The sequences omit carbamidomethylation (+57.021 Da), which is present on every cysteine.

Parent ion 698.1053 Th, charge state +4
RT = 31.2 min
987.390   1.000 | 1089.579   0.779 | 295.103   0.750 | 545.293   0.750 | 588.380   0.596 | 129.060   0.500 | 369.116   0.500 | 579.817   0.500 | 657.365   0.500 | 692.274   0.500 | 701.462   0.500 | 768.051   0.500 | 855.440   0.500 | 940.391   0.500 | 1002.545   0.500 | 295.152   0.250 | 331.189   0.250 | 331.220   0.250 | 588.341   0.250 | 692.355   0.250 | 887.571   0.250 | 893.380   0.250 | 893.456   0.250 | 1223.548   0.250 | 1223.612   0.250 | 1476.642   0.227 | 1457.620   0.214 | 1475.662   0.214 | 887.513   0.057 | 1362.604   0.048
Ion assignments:
y5 588.380
y6 701.462
y8 887.513
y9 1002.545
y10 1089.579
y10^2+ 545.293
y20^3+ 768.051
b12-NH3 1457.620
Shortlist:
  LNFLYDHLNNDDLLSDDAIAELKK: probable
Mods: none | Precursor error: +0.1 ppm | Explained intensity: 32% | Bond coverage: 6 of 23 | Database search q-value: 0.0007 | Precursor neutral mass: 2788.392 Da | Order not fixed by the main ion series: L1-L4, Y5-L14, D17-A18, A20-K24

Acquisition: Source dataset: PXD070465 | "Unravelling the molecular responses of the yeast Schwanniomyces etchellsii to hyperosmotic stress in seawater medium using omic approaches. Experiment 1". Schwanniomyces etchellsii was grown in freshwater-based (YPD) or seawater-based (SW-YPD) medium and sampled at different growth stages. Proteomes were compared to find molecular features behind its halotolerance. The sample: organism: Schwanniomyces etchellsii; strain: CECT 11406; material: yeast cells. The proteins had been digested by trypsin. The spectra were recorded on TripleTOF 6600+.